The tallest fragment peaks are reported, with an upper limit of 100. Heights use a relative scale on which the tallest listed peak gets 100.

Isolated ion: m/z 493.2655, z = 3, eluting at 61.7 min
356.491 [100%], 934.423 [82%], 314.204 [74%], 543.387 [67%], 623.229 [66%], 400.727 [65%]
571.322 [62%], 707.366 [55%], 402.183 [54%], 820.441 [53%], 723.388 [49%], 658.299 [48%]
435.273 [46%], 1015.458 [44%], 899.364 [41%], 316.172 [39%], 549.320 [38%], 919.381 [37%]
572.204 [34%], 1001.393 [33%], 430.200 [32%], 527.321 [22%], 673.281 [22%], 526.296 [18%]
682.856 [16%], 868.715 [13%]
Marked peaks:
435.27 y3
549.32 y4
723.39 y6
820.44 y7
527.32 b5
Potential peptides:
- DKIVAMPSSNLFR | probable, 90%
Intensity explained: 17%
Bond coverage: 5 of 12
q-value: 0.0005
Protein match: Outer membrane cobalamin receptor protein (SAMN05444388_10111, A0A1M5FM86)
Organism: Flavobacterium johnsoniae
Order not fixed by the main ion series: D1-A5, L11-R13

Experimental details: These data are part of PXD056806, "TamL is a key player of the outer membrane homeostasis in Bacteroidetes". Origin (species): Flavobacterium johnsoniae. Conditions of this sample: medium: CYE medium. The sample was digested using trypsin. Run on timsTOF Pro.